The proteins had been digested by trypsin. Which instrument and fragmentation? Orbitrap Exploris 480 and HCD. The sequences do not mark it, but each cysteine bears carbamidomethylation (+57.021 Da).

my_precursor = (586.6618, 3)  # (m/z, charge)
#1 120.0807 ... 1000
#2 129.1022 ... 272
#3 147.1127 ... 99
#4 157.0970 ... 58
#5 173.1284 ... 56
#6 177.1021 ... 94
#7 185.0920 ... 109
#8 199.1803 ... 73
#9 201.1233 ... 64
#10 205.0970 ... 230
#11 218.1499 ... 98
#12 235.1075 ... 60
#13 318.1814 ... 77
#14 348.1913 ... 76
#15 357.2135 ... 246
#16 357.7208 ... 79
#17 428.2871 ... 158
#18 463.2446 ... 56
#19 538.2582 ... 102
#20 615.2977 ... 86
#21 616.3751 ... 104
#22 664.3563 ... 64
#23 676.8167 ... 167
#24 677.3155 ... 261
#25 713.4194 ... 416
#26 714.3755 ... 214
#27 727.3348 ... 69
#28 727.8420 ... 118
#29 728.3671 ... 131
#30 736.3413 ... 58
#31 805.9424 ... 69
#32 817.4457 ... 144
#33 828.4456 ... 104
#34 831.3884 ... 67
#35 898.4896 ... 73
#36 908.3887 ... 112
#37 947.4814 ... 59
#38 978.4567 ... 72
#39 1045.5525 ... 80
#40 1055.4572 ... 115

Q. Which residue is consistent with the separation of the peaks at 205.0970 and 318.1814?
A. A residue mass of 113.0841, that of leucine or isoleucine (L/I), matches the observed gap of 113.0844.

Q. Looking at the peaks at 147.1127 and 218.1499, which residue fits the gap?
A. The match is alanine (A): gap 71.0372, residue mass 71.0371.

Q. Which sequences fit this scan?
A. FGIIKEEIDPSTPIAK (confidence 99%)

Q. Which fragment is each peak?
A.
imm F 120.0807
y7 713.4194
y1-H2O 129.1022
y7^2 357.2135
b2 205.0970
b13^2 714.3755
y4 428.2871
b7 817.4457
internal PS 185.0920
y8 828.4456
y1 147.1127
y2 218.1499
a2 177.1021
b9 1045.5525
b3 318.1814
y12^2 664.3563
y2-NH3 201.1233
internal PS-CO 157.0970
Likely also present: FGVTPSIFGDASDCRK (3+), giving y3 463.2446, y6 736.3413, y8 908.3887, y9 1055.4572